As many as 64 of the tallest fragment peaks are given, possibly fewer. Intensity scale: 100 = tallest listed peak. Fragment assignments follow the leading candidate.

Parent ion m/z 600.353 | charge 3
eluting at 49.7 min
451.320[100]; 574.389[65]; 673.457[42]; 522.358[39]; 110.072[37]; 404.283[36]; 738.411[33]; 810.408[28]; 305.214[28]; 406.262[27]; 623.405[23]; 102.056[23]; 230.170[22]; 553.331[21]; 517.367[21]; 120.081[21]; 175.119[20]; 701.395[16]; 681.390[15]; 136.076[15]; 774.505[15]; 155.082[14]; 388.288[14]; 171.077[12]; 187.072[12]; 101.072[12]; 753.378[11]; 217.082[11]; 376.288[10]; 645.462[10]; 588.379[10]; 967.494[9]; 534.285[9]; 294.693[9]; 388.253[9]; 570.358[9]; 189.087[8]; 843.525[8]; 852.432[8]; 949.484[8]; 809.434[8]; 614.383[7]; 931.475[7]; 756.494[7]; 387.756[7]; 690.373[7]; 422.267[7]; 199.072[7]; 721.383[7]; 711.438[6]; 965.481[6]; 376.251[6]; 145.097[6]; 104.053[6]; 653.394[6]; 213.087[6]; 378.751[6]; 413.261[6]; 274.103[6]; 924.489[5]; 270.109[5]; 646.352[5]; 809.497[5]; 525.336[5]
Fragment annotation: y1+ = 451.32; b3+ = 574.39; b4+ = 673.46; y2+ = 522.36; b1+ = 404.28; whole tag = 305.21; y3+ = 623.41; E immonium = 102.06; b2+ = 517.37; b5+ = 774.51; a1+ = 376.29; a4+ = 645.46; b6-H2O+ = 843.53; b5-H2O+ = 756.49; int(SEG) = 274.10
Proposed peptides:
  [TMTpro]-VIGVTSEGETAK[TMTpro]	secure, 99%
Mods: a TMTpro tag on the N-terminus and a TMTpro tag on K12
Formula: C66[13C]14H137N15[15N]4O26
Monoisotopic mass: 1798.0333 Da
Explained intensity: 44%
Cleavages seen: 8 of 11
From protein: Guanosine nucleotide diphosphate dissociation inhibitor 2 (GDI2, O24653)
Organism: Arabidopsis thaliana
Measured neutral mass: 1798.037 Da
Order not shown by the fragments: S6-E9

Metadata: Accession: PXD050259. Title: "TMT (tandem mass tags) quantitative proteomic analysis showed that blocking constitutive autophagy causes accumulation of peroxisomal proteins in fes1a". Organism of origin: Arabidopsis thaliana. Experimental condition: material: seedlings; medium: MS solid medium. The enzyme used for digestion was trypsin. Peptides were fragmented with HCD and the spectra were recorded on Q Exactive HF.